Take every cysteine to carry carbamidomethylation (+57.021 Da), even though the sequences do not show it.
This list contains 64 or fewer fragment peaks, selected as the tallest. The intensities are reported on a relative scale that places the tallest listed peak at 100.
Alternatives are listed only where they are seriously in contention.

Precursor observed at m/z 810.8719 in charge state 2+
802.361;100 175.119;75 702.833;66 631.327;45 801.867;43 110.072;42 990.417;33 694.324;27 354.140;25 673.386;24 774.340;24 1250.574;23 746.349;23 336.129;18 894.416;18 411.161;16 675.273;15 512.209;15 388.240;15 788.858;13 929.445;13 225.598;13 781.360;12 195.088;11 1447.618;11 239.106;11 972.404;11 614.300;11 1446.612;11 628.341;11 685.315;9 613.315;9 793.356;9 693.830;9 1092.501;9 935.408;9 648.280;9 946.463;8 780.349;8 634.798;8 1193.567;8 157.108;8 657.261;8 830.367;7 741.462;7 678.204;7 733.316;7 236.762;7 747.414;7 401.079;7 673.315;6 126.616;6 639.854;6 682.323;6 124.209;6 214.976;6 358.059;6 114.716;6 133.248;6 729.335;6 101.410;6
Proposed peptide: SEHGTYVTDNEGRR
Est. probability: 99%
PTMs: none
Formula: C65H101N23O26
Theoretical neutral mass: 1619.7288 Da
Precursor mass error: +0.3 ppm
Cleavages seen: 10 of 13
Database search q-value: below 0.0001
Observed mass: 1619.729 Da
Explained peaks: 110.072 is H immonium | 157.108 is y1-H2O | 175.119 is y1 | 195.088 is int HG | 336.129 is b3-H2O | 354.140 is b3 | 388.240 is y3 | 411.161 is b4 | 512.209 is b5 | 613.315 is y5-H2O | 614.300 is y5-NH3 | 631.327 is y5 | 657.261 is b6-H2O | 675.273 is b6 | 693.830 is y12-H2O++ | 694.324 is y12-NH3++ | 702.833 is y12++ | 746.349 is y6 | 774.340 is b7 | 801.867 is p-H2O++ | 802.361 is p-NH3++ | 830.367 is y7-NH3 | 929.445 is y8-NH3 | 946.463 is y8 | 972.404 is b9-H2O | 990.417 is b9 | 1092.501 is y9-NH3 | 1250.574 is y11-NH3 | 1446.612 is b13 | 1447.618 is b13 13C

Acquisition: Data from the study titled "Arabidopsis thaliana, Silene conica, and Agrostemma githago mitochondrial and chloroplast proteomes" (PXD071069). The sample: organism: Arabidopsis thaliana; strain: Col-0; material: purified chloroplasts from rosette leaves; time: about 9 weeks after sowing; medium: potting mix, short day (10 h light); extract: PreOmics iST lysis, S-trap tryptic digest. Enzyme: trypsin. MS/MS on Q Exactive HF, fragmentation by HCD.